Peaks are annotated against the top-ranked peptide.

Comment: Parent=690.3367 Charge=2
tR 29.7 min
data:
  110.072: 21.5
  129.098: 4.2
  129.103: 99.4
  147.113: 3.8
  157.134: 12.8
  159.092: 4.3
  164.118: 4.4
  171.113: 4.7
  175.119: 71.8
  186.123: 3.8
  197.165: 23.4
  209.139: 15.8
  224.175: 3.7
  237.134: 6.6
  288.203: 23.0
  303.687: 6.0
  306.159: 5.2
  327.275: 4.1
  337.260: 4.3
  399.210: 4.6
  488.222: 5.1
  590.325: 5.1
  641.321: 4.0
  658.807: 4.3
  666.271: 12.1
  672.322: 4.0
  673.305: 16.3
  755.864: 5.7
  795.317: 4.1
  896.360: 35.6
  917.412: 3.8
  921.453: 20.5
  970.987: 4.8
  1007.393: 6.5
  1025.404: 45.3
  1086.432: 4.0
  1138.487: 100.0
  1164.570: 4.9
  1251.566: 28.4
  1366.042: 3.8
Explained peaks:
175.119	y1 +R
666.271	y5
795.317	y6 +E
896.360	y7 +T
1025.404	y8 +E
1138.487	y9 +I
1251.566	y10 +I
1007.393	y8-H2O
224.175	b2-H2O
337.260	b3-H2O
327.275	a3
Proposed peptide: KIIETENMMDR - 0.99
Modified residues: none | Share of listed intensity explained: 49% | Backbone bonds with an ion: 7 of 10 | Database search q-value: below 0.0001 | Species: Homo sapiens | Observed mass: 1378.659 Da

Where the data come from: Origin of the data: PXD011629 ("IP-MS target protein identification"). Sample details: material: SDS-PAGE gel band of immunoprecipitate; treatment: immunoprecipitation with monoclonal antibody; extract: antibody pull-down, in-gel digest. The proteins underwent trypsin digestion. Fragmented by HCD.